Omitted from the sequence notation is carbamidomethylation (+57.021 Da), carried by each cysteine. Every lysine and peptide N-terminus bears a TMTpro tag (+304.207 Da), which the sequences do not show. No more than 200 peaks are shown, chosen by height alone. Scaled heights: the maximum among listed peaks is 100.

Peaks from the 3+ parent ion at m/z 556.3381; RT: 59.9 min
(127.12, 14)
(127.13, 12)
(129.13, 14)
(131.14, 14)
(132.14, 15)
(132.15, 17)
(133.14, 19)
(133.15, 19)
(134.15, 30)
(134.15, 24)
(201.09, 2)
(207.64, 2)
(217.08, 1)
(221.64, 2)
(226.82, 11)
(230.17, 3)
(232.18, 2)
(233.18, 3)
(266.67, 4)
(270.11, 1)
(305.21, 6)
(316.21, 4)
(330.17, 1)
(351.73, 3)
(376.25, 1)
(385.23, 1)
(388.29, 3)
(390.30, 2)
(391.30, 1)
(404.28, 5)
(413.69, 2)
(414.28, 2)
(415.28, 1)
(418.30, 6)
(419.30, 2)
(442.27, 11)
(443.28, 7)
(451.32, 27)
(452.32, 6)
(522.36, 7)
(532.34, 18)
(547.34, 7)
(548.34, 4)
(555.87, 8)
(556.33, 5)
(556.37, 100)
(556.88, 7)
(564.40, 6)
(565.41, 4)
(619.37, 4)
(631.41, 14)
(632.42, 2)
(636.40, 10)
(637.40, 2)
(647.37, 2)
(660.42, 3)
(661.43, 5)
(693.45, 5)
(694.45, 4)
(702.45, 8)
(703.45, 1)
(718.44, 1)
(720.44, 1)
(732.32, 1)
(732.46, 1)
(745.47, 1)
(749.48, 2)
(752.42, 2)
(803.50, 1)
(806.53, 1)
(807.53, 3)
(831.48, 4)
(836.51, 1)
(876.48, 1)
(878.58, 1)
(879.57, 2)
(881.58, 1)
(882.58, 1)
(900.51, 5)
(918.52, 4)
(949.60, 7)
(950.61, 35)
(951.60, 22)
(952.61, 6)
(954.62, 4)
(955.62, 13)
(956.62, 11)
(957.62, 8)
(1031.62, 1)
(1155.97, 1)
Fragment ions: y1 451.32 | y2 522.36 | y3 636.40 | y4 749.48 | y5 836.51 | b1 404.28 | b2 532.34 | b3 631.41 | b4 702.45 | b5 831.48 | b6 918.52 | y3-17 619.37 | y4-17 732.46 | b6-18 900.51 | internal ESL 330.17 | whole tag 305.21 | tag reporter 127.12 | tag reporter 127.13 | tag reporter 129.13 | tag reporter 131.14 | tag reporter 132.14 | tag reporter 132.15 | tag reporter 133.14 | tag reporter 133.15 | tag reporter 134.15 | tag reporter 134.15 | y1 iso1 452.32 | b3 iso1 632.42 | y3 iso1 637.40 | b4 iso1 703.45
Possible peptides:
1. VQVAESLNAK (prob. 99%)
PTMs: only the fixed ones
Formula: C61[13C]14H129N15[15N]4O22
Calculated monoisotopic mass: 1665.9911 Da
Error: +0.8 ppm
Matched intensity: 46%
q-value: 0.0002
Organism: Bdellovibrio bacteriovorus

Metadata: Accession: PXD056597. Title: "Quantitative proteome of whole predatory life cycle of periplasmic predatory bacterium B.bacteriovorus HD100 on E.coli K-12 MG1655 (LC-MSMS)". The biological source of the sample is Bdellovibrio bacteriovorus HD100. The sample: strain: HD100 and K-12 MG1655; material: cell pellet; genotype: wild type; medium: Ca/HEPES buffer. Digestion of the proteins employed trypsin. Data were collected on Orbitrap Fusion Lumos.